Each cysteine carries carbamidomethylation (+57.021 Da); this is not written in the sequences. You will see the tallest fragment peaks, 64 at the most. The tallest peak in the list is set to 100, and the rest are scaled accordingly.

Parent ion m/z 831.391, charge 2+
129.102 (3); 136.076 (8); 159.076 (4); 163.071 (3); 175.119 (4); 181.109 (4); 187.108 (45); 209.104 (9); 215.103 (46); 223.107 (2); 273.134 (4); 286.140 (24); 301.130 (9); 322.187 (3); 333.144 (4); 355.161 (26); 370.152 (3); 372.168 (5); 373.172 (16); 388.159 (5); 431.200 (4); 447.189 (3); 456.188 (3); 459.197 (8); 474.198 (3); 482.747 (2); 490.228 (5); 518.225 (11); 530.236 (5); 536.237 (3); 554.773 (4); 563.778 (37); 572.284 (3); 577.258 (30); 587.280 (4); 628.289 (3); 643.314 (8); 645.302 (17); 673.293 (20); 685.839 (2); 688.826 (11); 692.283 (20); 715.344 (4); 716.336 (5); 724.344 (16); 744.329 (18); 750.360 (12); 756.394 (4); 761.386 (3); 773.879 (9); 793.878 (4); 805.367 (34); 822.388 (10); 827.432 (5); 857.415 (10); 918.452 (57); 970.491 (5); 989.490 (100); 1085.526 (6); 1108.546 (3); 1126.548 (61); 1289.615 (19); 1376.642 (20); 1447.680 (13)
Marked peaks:
- 163.07: y(2) +SG
- 577.26: y(5) +REE
- 692.28: y(6) +D
- 805.37: y(7) +L
- 918.45: y(8) +L
- 989.49: y(9) +A
- 1126.55: y(10) +H
- 563.78: y(10) 2+
- 1289.62: y(11) +Y
- 1376.64: y(12) +S
- 688.83: y(12) 2+
- 1447.68: y(13) +A
- 724.34: y(13) 2+
- 773.88: y(14) 2+ +V
- 215.10: b(2) +DV
- 286.14: b(3) +A
- 373.17: b(4) +S
- 536.24: b(5) +Y
- 673.29: b(6) +H
- 744.33: b(7) +A
- 857.42: b(8) +L
- 970.49: b(9) +L
- 1085.53: b(10) +D
- 685.84: b(12) 2+ +RE
- 750.36: b(13) 2+ +E
- 793.88: b(14) 2+ +S
- 1108.55: y(10)-H2O
- 554.77: y(10)-H2O 2+
- 715.34: y(13)-H2O 2+
- 355.16: b(4)-H2O
- 518.23: b(5)-H2O
- 187.11: a(2)
- 645.30: a(6)
- 716.34: a(7)
- 822.39: p-H2O 2+
- 159.08: int. AS
- 181.11: int. HA-CO
- 209.10: int. HA
- 273.13: int. YH-CO
- 301.13: int. YH
- 322.19: int. HAL
- 370.15: int. SYH-H2O
- 372.17: int. YHA
- 388.16: int. SYH
- 459.20: int. ASYH
- 136.08: Imm-Y
Best candidate: DVASYHALLDREESG
Confidence: 99%
Intensity explained: 92%
Backbone bonds with an ion: 13 of 14
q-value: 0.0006
Protein match: Phakinin (BFSP2, Q13515)
Position in protein: 401-415
Organism: Homo sapiens
Precursor neutral mass: 1660.767 Da
Order not shown by the fragments: R11-E12

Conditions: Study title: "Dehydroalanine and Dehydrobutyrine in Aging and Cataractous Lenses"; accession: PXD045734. Derived from Homo sapiens. Sample conditions: material: lens fiber cells; extract: urea-insoluble fraction. The proteins were cleaved with trypsin. Mass spectrometer: Q Exactive. Fragmentation method: HCD.